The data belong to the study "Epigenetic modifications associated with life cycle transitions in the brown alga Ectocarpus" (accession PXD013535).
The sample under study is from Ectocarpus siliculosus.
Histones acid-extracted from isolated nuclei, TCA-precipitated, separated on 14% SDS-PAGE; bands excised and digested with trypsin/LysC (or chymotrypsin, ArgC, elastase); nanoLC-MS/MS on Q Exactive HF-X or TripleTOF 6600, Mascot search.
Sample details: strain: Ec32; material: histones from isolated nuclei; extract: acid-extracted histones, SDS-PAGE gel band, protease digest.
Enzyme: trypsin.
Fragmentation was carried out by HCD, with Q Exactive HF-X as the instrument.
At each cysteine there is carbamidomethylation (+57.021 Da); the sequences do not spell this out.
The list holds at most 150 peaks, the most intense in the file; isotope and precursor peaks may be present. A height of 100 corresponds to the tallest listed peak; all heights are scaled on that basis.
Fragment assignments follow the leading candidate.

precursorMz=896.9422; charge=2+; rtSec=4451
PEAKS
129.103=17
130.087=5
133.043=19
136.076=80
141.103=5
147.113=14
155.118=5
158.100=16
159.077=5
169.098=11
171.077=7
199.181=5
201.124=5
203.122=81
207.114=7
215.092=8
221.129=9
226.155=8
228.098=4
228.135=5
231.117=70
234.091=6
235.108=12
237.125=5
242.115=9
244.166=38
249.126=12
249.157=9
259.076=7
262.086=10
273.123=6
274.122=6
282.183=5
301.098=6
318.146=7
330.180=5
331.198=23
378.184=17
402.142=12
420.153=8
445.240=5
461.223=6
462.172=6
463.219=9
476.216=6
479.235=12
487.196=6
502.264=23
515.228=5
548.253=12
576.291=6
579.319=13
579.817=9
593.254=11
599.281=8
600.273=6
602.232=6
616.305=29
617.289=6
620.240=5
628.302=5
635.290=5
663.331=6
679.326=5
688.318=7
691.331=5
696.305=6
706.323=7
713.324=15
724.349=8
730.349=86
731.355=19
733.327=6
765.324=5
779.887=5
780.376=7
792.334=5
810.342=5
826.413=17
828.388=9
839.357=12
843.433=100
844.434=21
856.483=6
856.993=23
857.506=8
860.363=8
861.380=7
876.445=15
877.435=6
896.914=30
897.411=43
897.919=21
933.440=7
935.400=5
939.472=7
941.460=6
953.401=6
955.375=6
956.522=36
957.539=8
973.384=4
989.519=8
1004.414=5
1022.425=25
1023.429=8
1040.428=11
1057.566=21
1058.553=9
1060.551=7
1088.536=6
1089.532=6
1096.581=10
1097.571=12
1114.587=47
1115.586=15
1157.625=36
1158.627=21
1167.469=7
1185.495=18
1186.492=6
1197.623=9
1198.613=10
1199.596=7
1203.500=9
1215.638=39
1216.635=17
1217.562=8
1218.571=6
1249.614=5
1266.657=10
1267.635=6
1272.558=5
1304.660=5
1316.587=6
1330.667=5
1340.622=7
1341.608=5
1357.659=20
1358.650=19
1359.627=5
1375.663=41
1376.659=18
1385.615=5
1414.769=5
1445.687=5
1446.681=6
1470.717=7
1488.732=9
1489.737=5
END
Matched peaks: 136.08: imm. Y, 129.10: y1-H2O, 147.11: y1, 235.11: b2, 828.39: y7, 463.22: b4, 1217.56: b10, 207.11: a2, 1199.60: b10-H2O, 1089.53: y9 iso1, 1088.54: y9, 1446.68: y12 iso1, 1218.57: b10 iso1, 576.29: y5, 941.46: y8, 1445.69: y12, 130.09: y1-NH3, 691.33: y6, 1330.67: y11, 330.18: b3-H2O, 779.89: y13(2+)
Assignment: YALDLEFLHDVNSEK
Reliability: 0.90
Modifications: none
Molecular formula: C81H121N19O27
Error: +1.1 ppm
Intensity explained: 12%
Cleavages seen: 9 of 14
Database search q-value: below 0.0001
Protein match: CS domain-containing protein (Esi_0301_0005, D8LKN6)
Position in protein: 49-63
Observed mass: 1791.870 Da
Probable co-eluting peptide: MVFTSSADGGSYICTGTLLNNGNSPK [z=3] - 231.12: b2, 244.17: y2, 331.20: y3, 378.18: b3, 445.24: y4, 479.24: b4, 502.26: y5, 616.31: y6, 730.35: y7, 839.36: b8, 843.43: y8, 953.40: b10, 956.52: y9, 1040.43: b11, 1057.57: y10, 1114.59: y11, 1203.50: b12, 1215.64: y12, 1316.59: b13, 1375.66: y13